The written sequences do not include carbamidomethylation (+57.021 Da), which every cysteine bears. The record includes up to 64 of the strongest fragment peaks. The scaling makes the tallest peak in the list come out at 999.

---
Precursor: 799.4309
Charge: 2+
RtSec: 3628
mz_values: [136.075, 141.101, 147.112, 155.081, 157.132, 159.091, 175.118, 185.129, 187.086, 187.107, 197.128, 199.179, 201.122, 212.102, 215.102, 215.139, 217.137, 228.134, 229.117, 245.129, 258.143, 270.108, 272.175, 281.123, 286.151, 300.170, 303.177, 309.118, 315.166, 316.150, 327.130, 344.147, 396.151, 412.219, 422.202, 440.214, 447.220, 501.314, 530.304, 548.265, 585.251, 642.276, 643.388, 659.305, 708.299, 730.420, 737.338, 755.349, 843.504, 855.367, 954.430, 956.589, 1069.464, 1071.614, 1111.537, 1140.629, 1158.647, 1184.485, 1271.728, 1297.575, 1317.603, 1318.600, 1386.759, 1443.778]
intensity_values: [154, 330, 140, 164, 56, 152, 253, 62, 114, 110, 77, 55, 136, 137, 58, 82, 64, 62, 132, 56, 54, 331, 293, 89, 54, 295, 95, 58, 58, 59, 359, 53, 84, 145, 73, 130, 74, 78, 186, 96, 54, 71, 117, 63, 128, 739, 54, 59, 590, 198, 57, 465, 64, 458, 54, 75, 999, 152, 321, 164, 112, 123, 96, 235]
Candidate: GPGDLSDLISINIQR
Confidence in the match: secure, 99%
Formula: C68H116N20O24; Theoretical neutral mass: 1596.8471 Da; Precursor mass error: +0.1 ppm; Matched intensity: 64%; Cleavages seen: 12 of 14; Order not fixed by the main ion series: G1-P2, N12-I13
Annotation: {"155.081": "b2", "175.118": "y1", "201.122": "internal-LS", "212.102": "b3", "228.134": "internal-IN", "229.117": "internal-DL", "270.108": "internal-PGD", "286.151": "y2-NH3", "303.177": "y2", "309.118": "b4-H2O", "315.166": "internal-SIN", "316.150": "internal-DLS", "327.130": "b4", "412.219": "a5", "422.202": "b5-H2O", "440.214": "b5", "530.304": "y4", "585.251": "internal-PGDLSD", "642.276": "b7", "643.388": "y5", "730.420": "y6", "737.338": "b8-H2O", "755.349": "b8", "843.504": "y7", "956.589": "y8", "1071.614": "y9", "1140.629": "y10-H2O", "1158.647": "y10", "1271.728": "y11", "1386.759": "y12", "1443.778": "y13"}

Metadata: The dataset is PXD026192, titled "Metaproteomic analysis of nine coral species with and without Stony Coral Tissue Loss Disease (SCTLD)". Proteins were subjected to digestion with trypsin. These spectra were measured on Orbitrap Fusion Lumos.